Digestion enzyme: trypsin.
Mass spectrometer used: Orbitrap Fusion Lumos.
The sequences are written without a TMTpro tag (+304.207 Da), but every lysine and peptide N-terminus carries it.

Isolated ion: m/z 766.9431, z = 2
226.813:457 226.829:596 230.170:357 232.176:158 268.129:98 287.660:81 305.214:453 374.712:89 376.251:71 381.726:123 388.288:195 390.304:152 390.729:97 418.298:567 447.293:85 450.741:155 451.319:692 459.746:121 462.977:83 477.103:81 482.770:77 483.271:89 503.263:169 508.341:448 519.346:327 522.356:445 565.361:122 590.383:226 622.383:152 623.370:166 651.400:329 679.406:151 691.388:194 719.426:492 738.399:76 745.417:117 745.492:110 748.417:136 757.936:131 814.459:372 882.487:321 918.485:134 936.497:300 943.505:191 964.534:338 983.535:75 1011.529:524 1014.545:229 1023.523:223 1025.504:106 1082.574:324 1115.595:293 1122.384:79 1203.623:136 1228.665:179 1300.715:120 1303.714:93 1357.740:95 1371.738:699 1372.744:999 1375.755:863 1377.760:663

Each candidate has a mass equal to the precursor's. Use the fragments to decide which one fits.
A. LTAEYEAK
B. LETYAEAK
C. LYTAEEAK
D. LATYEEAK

Which one? A, LTAEYEAK.

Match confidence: 0.99
Fragment annotation: 451.319 y1; 418.298 b1; 1011.529 b6; 719.426 b4; 305.214 tag ion; 522.356 y2; 814.459 y4; 651.400 y3; 519.346 b2; 1082.574 b7; 882.487 b5; 1115.595 y7; 1014.545 y6; 590.383 b3; 943.505 y5; 390.304 a1; 757.936 prec-H2O^2+; 983.535 a6